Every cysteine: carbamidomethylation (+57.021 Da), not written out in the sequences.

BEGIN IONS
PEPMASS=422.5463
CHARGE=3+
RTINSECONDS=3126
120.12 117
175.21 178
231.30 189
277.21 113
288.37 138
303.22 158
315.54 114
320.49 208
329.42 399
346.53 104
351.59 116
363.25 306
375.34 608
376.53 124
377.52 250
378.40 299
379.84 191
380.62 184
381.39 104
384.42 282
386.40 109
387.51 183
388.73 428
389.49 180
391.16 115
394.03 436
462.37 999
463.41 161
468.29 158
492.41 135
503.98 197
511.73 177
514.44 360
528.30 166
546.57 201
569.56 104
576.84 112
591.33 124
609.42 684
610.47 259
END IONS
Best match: DKHFEFSSLR
Chance of being right: 0.99
Mods: none | Molecular formula: C57H84N16O17 | Precursor mass error: -2.3 ppm | Bonds covered: 6 of 9 | Organism: Drosophila melanogaster | Measured neutral mass: 1264.617 Da | Order not shown by the fragments: D1-F4
Peaks accounted for: y1 = 175.21 | y2 = 288.37 | y3 = 375.34 | y4 = 462.37 | y5 = 609.42 | b4 = 528.30 | b5^2 = 329.42 | b9^2 = 546.57 | b3-18 = 363.25 | imm. F = 120.12 | y3+i = 376.53 | y4+i = 463.41 | y5+i = 610.47

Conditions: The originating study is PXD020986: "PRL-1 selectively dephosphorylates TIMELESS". Source organism: Drosophila melanogaster. Experimental condition: strain: S2; material: cells, immunoprecipitated gel band. Proteins were digested with trypsin. Instrument = LTQ Orbitrap Elite; fragmentation = CID. Expect fragment mass errors of up to 0.5 m/z.